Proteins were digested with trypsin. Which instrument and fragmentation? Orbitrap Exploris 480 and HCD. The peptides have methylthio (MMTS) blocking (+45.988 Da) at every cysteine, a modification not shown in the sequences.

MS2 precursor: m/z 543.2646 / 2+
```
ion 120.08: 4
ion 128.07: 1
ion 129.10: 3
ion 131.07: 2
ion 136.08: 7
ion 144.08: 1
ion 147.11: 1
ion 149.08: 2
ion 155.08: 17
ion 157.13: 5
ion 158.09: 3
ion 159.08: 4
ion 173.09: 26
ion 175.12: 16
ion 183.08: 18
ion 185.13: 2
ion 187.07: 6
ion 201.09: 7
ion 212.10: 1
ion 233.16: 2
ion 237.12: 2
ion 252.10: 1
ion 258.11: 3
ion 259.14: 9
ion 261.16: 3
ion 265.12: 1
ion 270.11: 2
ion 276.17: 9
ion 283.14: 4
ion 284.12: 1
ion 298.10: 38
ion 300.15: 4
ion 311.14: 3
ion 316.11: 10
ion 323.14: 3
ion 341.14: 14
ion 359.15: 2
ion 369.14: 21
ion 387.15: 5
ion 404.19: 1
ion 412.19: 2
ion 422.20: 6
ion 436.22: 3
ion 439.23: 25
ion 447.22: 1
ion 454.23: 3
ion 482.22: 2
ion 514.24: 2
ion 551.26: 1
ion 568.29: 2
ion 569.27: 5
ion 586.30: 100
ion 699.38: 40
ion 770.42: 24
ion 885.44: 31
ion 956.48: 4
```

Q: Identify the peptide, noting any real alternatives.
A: {"EADAIFYTR": "99%"}

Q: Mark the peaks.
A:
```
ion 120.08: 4 [immonium F]
ion 128.07: 1 [none]
ion 129.10: 3 [none]
ion 131.07: 2 [none]
ion 136.08: 7 [immonium Y]
ion 144.08: 1 [none]
ion 147.11: 1 [none]
ion 149.08: 2 [none]
ion 155.08: 17 [none]
ion 157.13: 5 [internal-AI-CO]
ion 158.09: 3 [y_1-NH3]
ion 159.08: 4 [internal-AD-CO]
ion 173.09: 26 [a_2]
ion 175.12: 16 [y_1]
ion 183.08: 18 [b_2-H2O]
ion 185.13: 2 [internal-AI]
ion 187.07: 6 [internal-AD]
ion 201.09: 7 [b_2]
ion 212.10: 1 [none]
ion 233.16: 2 [internal-IF-CO]
ion 237.12: 2 [internal-YT-CO]
ion 252.10: 1 [none]
ion 258.11: 3 [internal-ADA]
ion 259.14: 9 [y_2-NH3]
ion 261.16: 3 [internal-IF]
ion 265.12: 1 [internal-YT]
ion 270.11: 2 [none]
ion 276.17: 9 [y_2]
ion 283.14: 4 [internal-FY-CO]
ion 284.12: 1 [none]
ion 298.10: 38 [b_3-H2O]
ion 300.15: 4 [internal-DAI]
ion 311.14: 3 [internal-FY]
ion 316.11: 10 [b_3]
ion 323.14: 3 [none]
ion 341.14: 14 [none]
ion 359.15: 2 [a_4]
ion 369.14: 21 [b_4-H2O]
ion 387.15: 5 [b_4]
ion 404.19: 1 [none]
ion 412.19: 2 [internal-FYT]
ion 422.20: 6 [y_3-NH3]
ion 436.22: 3 [none]
ion 439.23: 25 [y_3]
ion 447.22: 1 [internal-DAIF]
ion 454.23: 3 [none]
ion 482.22: 2 [b_5-H2O]
ion 514.24: 2 [none]
ion 551.26: 1 [none]
ion 568.29: 2 [y_4-H2O]
ion 569.27: 5 [y_4-NH3]
ion 586.30: 100 [y_4]
ion 699.38: 40 [y_5]
ion 770.42: 24 [y_6]
ion 885.44: 31 [y_7]
ion 956.48: 4 [y_8]
```

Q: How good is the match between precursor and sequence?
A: With a calculated m/z of 543.2667, the error comes to -3.9 ppm.

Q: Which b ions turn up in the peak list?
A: b2, b3 and b4.

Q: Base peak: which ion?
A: The peak at m/z 586.30 is the ion y_4, which here means the last 4 residues (FYTR), charge 1+.

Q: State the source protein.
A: Flotillin-like (AXG93_2189s1430, A0A176WQX3), residues 407 to 415; number of other genes with the same peptide: 1.